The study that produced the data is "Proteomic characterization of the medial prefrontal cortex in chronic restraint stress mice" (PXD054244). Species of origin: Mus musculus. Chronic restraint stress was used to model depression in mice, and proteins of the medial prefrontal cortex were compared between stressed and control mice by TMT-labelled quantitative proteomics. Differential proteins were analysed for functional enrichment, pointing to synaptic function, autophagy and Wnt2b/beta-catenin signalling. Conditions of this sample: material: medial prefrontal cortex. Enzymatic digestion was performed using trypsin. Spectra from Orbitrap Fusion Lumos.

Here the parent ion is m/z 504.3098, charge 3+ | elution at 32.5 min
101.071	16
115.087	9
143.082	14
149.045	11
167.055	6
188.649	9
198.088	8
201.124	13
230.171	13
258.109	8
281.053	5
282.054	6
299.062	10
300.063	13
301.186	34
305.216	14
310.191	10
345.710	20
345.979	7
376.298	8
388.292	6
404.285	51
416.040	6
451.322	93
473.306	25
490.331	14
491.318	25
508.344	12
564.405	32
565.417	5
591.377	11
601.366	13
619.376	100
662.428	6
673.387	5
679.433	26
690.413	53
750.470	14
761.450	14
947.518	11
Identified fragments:
immonium Q 101.071
internal AA-28 115.087
internal AA 143.082
internal AAD 258.109
cleaved tag 305.216
b1 404.285
y1 451.322
b2-18 473.306
b2 491.318
y2 564.405
a3 591.377
b3-18 601.366
b3 619.376
b4-17 673.387
y3 679.433
b4 690.413
y4 750.470
b5 761.450
b7 947.518
Sequence: [TMTpro]-VSQAAADLK[TMTpro]
Match probability: 0.99
Modifications: a TMTpro tag on the N-terminus and a TMTpro tag on K9
Precursor mass error: +4.2 ppm
Explained intensity: 70%
Bonds covered: 8 of 8
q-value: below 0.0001
Taxon: Mus musculus